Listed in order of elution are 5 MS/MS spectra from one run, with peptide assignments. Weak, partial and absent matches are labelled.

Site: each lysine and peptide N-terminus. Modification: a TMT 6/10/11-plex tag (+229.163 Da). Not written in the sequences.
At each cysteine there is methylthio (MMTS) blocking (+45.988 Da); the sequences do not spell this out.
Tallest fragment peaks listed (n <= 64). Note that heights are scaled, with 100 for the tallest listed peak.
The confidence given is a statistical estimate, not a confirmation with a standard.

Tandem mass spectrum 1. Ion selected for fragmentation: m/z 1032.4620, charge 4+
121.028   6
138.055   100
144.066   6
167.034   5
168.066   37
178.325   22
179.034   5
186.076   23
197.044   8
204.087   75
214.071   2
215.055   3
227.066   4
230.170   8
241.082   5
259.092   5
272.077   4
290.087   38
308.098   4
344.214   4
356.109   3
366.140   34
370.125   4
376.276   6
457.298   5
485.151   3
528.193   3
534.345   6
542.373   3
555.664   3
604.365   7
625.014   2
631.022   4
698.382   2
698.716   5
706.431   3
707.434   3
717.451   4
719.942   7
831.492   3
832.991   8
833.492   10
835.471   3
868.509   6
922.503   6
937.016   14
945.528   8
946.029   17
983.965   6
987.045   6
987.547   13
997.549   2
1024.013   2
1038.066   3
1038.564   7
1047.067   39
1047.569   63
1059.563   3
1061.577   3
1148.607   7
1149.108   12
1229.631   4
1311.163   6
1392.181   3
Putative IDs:
- NLFLN(+2236.76)HSETASAK (prob. 0.90)
Measured neutral mass: 4125.819 Da
Interpreted peaks: {"oxonium HexNAc fragment": 138.055, "oxonium HexNAc fragment": 144.066, "oxonium HexNAc-2H2O": 168.066, "oxonium HexNAc-H2O": 186.076, "oxonium HexNAc": 204.087, "cleaved tag": 230.170, "oxonium NeuGc-H2O": 290.087, "oxonium NeuGc": 308.098, "b(1)": 344.214, "oxonium HexHexNAc": 366.140, "y(1)": 376.276, "b(2)": 457.298, "oxonium Hex2HexNAc": 528.193, "y(3)": 534.345, "b(3)": 604.365, "Y1(3+)": 698.382, "Y1(3+) M+1": 698.716, "y(5)": 706.431, "b(4)": 717.451, "b(5)": 831.492, "y(6)": 835.471, "y(7)": 922.503, "Y0(2+)": 945.528, "Y0(2+) M+1": 946.029, "b(7)-17": 1038.564, "Y1(2+)": 1047.067, "Y1(2+) M+1": 1047.569, "y(8)": 1059.563, "Y2(2+)": 1148.607, "Y2(2+) M+1": 1149.108, "Y3(2+)": 1229.631}

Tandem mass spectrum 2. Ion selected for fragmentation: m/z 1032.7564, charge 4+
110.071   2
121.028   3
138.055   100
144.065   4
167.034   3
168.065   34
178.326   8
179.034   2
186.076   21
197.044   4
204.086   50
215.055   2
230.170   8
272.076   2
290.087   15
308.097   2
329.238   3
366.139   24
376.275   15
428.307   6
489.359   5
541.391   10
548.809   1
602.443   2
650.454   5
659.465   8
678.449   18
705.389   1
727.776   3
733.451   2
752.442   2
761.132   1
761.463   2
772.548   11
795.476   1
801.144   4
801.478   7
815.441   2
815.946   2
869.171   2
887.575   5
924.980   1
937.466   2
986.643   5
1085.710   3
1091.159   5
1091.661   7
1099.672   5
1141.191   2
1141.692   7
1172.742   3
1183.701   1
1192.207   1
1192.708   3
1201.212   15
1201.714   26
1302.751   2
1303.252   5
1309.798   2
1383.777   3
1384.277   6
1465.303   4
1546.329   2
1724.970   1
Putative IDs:
- VVLHPN(+1929.67)HSVVDIGLIK (prob. 0.90)
Measured neutral mass: 4126.996 Da
Interpreted peaks: {"immonium H": 110.071, "oxonium HexNAc fragment": 138.055, "oxonium HexNAc fragment": 144.065, "oxonium HexNAc-2H2O": 168.065, "oxonium HexNAc-H2O": 186.076, "oxonium HexNAc": 204.086, "cleaved tag": 230.170, "oxonium NeuGc-H2O": 290.087, "oxonium NeuGc": 308.097, "b(1)": 329.238, "oxonium HexHexNAc": 366.139, "y(1)": 376.275, "b(2)": 428.307, "y(2)": 489.359, "b(3)": 541.391, "b(8)-17(2+)": 548.809, "y(3)": 602.443, "a(4)": 650.454, "y(4)": 659.465, "b(4)": 678.449, "b(11)-17(2+)": 705.389, "Y0(3+)": 733.451, "y(12)-17(2+)": 752.442, "y(5)": 772.548, "Y1(3+)": 801.144, "Y1(3+) M+1": 801.478, "y(6)": 887.575, "y(7)": 986.643, "y(8)": 1085.710, "Y0(2+)": 1099.672, "y(9)": 1172.742, "Y1(2+)": 1201.212, "Y1(2+) M+1": 1201.714, "Y2(2+)": 1302.751, "y(10)": 1309.798, "Y3(2+)": 1383.777, "Y3(2+) M+1": 1384.277}

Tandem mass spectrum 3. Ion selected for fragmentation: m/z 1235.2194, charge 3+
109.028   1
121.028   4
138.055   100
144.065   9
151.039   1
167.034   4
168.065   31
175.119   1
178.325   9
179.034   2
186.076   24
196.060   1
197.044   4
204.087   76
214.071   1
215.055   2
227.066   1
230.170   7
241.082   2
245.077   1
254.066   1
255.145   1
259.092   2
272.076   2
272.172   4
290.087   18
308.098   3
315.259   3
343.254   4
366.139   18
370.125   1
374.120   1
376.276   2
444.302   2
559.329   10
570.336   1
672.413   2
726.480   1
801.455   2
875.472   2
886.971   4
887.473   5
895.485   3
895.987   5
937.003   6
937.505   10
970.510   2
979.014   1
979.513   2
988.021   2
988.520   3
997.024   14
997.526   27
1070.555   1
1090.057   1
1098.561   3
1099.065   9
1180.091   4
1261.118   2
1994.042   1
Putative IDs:
- ITDIENGTFANIPR carrying about 1914 Da of N-glycan of unsettled composition (prob. 0.90)
Measured neutral mass: 3702.636 Da
Interpreted peaks: {"oxonium HexNAc fragment": 138.055, "oxonium HexNAc fragment": 144.065, "oxonium HexNAc-2H2O": 168.065, "y(1)": 175.119, "oxonium HexNAc-H2O": 186.076, "oxonium HexNAc": 204.087, "cleaved tag": 230.170, "y(2)-17": 255.145, "y(2)": 272.172, "a(1)": 315.259, "b(1)": 343.254, "oxonium HexHexNAc": 366.139, "b(2)": 444.302, "b(3)": 559.329, "y(5)": 570.336, "b(4)": 672.413, "b(5)": 801.455, "y(8)": 875.472, "Y0(2+)": 895.485, "Y0(2+) M+1": 895.987, "Y1(2+)": 997.024, "Y1(2+) M+1": 997.526, "Y2(2+)": 1098.561}

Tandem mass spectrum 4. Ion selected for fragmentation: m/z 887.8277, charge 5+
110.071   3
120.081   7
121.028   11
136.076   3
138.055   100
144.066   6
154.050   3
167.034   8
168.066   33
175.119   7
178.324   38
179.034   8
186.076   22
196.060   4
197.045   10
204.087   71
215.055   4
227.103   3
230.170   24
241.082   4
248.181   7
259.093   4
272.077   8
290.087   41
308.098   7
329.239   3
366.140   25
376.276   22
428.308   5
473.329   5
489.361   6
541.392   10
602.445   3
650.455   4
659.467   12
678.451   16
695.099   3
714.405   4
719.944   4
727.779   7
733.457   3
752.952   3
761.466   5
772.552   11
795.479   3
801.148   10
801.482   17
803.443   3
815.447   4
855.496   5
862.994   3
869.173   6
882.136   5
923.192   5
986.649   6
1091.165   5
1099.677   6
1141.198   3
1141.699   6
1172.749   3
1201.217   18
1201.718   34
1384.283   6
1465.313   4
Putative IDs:
- VVLHPN(+2236.76)HSVVDIGLIK (prob. 0.90)
Measured neutral mass: 4434.102 Da
Interpreted peaks: {"immonium H": 110.071, "oxonium HexNAc fragment": 138.055, "oxonium HexNAc fragment": 144.066, "oxonium HexNAc-2H2O": 168.066, "oxonium HexNAc-H2O": 186.076, "oxonium HexNAc": 204.087, "cleaved tag": 230.170, "oxonium NeuGc-H2O": 290.087, "oxonium NeuGc": 308.098, "b(1)": 329.239, "oxonium HexHexNAc": 366.140, "y(1)": 376.276, "b(2)": 428.308, "y(2)": 489.361, "b(3)": 541.392, "y(3)": 602.445, "a(4)": 650.455, "y(4)": 659.467, "b(4)": 678.451, "Y0(3+)": 733.457, "y(5)": 772.552, "Y1(3+)": 801.148, "Y1(3+) M+1": 801.482, "b(14)(2+)": 855.496, "y(7)": 986.649, "Y0(2+)": 1099.677, "y(9)": 1172.749, "Y1(2+)": 1201.217, "Y1(2+) M+1": 1201.718}

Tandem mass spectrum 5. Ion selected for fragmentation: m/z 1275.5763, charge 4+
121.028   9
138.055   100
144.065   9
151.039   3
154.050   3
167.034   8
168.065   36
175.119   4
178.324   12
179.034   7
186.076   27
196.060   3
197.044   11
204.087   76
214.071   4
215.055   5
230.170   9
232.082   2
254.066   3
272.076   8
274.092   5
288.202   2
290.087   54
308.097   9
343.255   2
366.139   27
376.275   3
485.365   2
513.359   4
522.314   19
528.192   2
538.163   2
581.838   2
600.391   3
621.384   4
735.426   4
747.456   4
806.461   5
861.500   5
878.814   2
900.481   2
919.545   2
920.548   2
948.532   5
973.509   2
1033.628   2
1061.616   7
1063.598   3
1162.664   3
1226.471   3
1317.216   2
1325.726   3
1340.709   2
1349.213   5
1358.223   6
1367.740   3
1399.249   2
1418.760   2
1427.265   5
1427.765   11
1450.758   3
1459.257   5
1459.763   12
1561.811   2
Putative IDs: no confident match
Measured neutral mass: 5098.276 Da

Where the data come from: Sample: Mus musculus. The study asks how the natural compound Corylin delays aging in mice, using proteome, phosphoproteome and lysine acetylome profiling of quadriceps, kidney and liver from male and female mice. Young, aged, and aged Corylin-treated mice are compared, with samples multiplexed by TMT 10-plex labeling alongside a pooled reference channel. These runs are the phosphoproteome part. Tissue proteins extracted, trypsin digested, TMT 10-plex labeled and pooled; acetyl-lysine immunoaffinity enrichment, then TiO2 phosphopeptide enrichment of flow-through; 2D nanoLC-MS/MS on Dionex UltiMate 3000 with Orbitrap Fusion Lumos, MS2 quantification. Experimental condition: strain: C57BL/6J; material: quadriceps muscle; extract: TiO2 phosphopeptide enrichment (acetyl-lysine flow-through); sex: male; mixed groups: young, aged, aged + Corylin, pooled reference. The digestion used trypsin. What were the spectra measured on? Orbitrap Fusion Lumos.